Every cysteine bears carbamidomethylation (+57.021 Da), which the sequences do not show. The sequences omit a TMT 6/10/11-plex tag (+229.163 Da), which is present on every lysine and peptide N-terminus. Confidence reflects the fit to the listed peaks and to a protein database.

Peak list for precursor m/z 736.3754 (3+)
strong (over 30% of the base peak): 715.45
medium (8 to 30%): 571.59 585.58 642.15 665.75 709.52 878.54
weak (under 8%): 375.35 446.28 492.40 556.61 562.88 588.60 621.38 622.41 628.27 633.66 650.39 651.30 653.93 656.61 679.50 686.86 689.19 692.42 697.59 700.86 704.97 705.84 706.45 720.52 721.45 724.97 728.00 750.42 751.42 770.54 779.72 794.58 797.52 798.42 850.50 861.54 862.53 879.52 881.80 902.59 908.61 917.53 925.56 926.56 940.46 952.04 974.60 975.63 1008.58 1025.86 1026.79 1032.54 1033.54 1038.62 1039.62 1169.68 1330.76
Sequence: YVEEQPGHLQM[+15.9949]GFASIR
Match confidence: firm, 99%
Modifications: oxidation on M11
Elemental formula: C95[13C]4H152N25[15N]O29S
Calculated mass: 2206.1044 Da
Precursor error: -0.0 ppm
Intensity explained: 31%
Cleavages seen: 9 of 16
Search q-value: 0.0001
Source protein: MICOS complex subunit MIC27 (APOOL, Q6UXV4)
Residues: 53-69
Taxon: Homo sapiens
Measured neutral mass: 2206.104 Da
Stretches of unproven order: Y1-E3, G12-R17
Explained peaks: {"650.39": "y6", "797.52": "y7 +M[+15.9949]", "925.56": "y8 +Q", "1038.62": "y9 +L", "665.75": "y12^2 +PGH", "621.38": "b3 +YVE", "750.42": "b4 +E", "878.54": "b5 +Q", "975.63": "b6 +P", "1032.54": "b7 +G", "585.58": "b8^2 +H", "642.15": "b9^2 +L", "705.84": "b10^2 +Q", "861.54": "b5-NH3", "751.42": "b4 13C", "879.52": "b5 13C", "1033.54": "b7 13C"}

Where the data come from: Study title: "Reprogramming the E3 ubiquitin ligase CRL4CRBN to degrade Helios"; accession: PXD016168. Species: Homo sapiens. Conditions of this sample: run type: fraction series; strain: Jurkat; material: cells; health: T-cell acute lymphoblastic leukemia cell line; time: 4 hours; tmt channels: vehicle (DMSO) x3, ALV1 1 µM, ALV2 1 µM; fraction: 10. For digestion, trypsin was used. Setup: Orbitrap Fusion Lumos, CID. Fragment masses are of low resolution, good to about 0.5 m/z.